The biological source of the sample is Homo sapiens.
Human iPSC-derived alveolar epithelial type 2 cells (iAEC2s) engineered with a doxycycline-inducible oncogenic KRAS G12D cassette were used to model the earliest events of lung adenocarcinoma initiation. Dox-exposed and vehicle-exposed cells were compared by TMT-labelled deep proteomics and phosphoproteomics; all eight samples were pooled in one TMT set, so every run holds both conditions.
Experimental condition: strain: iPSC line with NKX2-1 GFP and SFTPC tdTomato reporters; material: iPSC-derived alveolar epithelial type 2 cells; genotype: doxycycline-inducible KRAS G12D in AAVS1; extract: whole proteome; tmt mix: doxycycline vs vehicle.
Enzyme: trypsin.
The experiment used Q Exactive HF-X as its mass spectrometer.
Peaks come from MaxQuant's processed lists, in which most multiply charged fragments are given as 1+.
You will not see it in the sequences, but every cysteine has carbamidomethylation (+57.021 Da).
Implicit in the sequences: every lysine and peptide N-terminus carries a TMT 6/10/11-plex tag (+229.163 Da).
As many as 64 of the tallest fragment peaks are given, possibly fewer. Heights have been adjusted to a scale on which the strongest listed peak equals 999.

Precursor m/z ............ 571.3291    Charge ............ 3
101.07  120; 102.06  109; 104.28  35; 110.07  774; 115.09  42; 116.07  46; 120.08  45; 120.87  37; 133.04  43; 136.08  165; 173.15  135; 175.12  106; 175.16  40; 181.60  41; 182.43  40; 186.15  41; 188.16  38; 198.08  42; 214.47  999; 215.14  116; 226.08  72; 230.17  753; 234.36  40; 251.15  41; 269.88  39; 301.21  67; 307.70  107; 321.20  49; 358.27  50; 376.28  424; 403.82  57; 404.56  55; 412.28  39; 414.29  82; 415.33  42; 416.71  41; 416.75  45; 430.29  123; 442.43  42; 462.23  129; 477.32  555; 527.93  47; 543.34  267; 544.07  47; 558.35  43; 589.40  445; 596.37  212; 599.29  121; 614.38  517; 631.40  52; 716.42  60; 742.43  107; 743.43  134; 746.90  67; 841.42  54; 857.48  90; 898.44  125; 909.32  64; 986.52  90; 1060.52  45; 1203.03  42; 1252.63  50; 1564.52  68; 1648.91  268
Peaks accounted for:
101.07 → imm Q
102.06 → imm E
110.07 → imm H
230.17 → cleaved tag
301.21 → b1
307.70 → y3^2
358.27 → y1-H2O
376.28 → y1
414.29 → b2
477.32 → y2
543.34 → b3
596.37 → y3-H2O
742.43 → b5
Proposed peptides:
1) ALEAQNEIHTK [99%]
Molecular formula: C69[13C]8H128N18[15N]2O23 | Calculated monoisotopic mass: 1710.9670 Da | Explained intensity: 41% | Bonds covered: 7 of 10 | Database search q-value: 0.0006 | Source protein: Unconventional myosin-Vc (MYO5C, Q9NQX4) | Residues: 1263-1273